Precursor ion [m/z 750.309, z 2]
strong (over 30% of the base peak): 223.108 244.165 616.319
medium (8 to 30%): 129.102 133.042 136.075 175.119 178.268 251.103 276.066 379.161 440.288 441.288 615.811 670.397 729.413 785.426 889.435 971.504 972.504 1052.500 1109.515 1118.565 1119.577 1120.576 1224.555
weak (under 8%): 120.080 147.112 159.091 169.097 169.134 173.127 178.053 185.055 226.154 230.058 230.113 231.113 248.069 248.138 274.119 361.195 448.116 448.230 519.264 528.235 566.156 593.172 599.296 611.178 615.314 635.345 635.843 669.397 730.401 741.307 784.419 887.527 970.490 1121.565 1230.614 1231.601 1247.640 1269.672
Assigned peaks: 175.119 [y1 +R] | 361.195 [y2 +W] | 448.230 [y3 +S] | 519.264 [y4 +A] | 616.319 [y5 +P] | 729.413 [y6 +I] | 889.435 [y7 +C(+57.02)] | 1052.500 [y8 +Y] | 1109.515 [y9 +G] | 1224.555 [y10 +N(+0.98)] | 276.066 [b2 +C(+57.02)D] | 448.116 [b4 +N(+0.98)G] | 611.178 [b5 +Y] | 599.296 [y5-17] | 593.172 [b5-18] | 133.042 [a1] | 248.069 [a2] | 741.307 [prec-18^2] | 136.075 [immonium Y] | 159.091 [immonium W]
Proposed peptide: C(+57.02)DN(+0.98)GYC(+57.02)IPASWR [0.99]
Elemental formula: C63H90N18O21S2
Calculated mass: 1498.5969 Da
Explained intensity: 38%
Cleavages seen: 10 of 11
Taxon: Mus musculus
Precursor neutral mass: 1498.603 Da
Order taken from the database: C1-D2

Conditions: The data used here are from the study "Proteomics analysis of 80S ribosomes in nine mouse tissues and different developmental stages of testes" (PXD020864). The sample analysed here came from Mus musculus. Experimental condition: material: kidney; time: adult; extract: 80S ribosome (monosome) proteins. For digestion, trypsin was used. The fragmentation method was HCD, and the measurements were made on Orbitrap Fusion Lumos.